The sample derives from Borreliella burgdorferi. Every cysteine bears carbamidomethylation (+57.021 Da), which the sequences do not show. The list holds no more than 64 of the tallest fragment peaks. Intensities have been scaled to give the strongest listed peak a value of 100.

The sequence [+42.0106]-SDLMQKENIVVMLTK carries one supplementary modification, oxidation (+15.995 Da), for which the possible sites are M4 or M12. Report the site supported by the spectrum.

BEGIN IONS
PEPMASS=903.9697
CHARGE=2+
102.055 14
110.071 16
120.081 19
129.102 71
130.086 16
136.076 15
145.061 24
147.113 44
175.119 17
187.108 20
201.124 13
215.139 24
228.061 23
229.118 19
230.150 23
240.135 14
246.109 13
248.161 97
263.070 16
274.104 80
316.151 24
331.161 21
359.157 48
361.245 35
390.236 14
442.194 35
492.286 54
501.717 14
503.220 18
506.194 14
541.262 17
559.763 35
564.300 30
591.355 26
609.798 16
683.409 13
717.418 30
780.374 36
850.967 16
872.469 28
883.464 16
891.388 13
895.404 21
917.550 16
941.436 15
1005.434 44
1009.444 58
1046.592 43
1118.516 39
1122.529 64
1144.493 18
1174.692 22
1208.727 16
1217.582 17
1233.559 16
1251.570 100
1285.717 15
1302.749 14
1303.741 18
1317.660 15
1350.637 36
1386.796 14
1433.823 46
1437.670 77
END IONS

The site of modification is M4; the peptide is [+42.0106]-SDLM[+15.9949]QKENIVVMLTK. With the modification on M4 there is a fit to y4 at 492.286, y5 at 591.355 and y9 at 1046.592; with it on M12 there is not.

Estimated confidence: secure
Explained peaks:
- 102.06: a1
- 129.10: y1-H2O
- 130.09: y1-NH3
- 147.11: y1
- 230.15: y2-H2O
- 248.16: y2
- 361.25: y3
- 492.29: y4
- 591.36: y5
- 917.55: y8
- 1046.59: y9
- 1174.69: y10
- 1285.72: y11-NH3
- 1302.75: y11
- 1303.74: y11 13C